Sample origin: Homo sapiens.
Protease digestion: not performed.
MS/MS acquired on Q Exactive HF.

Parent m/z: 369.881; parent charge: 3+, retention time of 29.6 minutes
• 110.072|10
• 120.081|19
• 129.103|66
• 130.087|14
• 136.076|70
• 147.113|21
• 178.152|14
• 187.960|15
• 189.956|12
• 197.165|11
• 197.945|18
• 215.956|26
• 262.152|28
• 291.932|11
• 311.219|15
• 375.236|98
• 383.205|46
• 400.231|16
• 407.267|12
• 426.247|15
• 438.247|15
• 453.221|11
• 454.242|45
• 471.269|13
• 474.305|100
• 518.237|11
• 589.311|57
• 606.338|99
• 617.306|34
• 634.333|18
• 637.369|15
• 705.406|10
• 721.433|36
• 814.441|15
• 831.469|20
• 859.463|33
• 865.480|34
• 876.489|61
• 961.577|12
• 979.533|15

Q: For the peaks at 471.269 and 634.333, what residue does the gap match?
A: gap=163.064; residue=tyrosine (Y); residue mass=163.063

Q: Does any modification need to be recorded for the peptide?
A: No.

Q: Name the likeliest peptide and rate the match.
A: {"KRDAYVSRL": "99%"}

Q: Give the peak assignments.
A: 474.305 -> y4, 606.338 -> a5, 375.236 -> y3, 136.076 -> immonium Y, 383.205 -> b3-NH3, 454.242 -> b4-NH3, 617.306 -> b5-NH3, 634.333 -> b5, 400.231 -> b3, 637.369 -> y5, 979.533 -> y8, 471.269 -> b4

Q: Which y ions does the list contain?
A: y3, y4, y5 and y8.

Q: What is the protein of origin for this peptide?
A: Glutathione reductase, mitochondrial (GSR, P00390), residues 146 to 154.

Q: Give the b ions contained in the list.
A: b3, b4 and b5.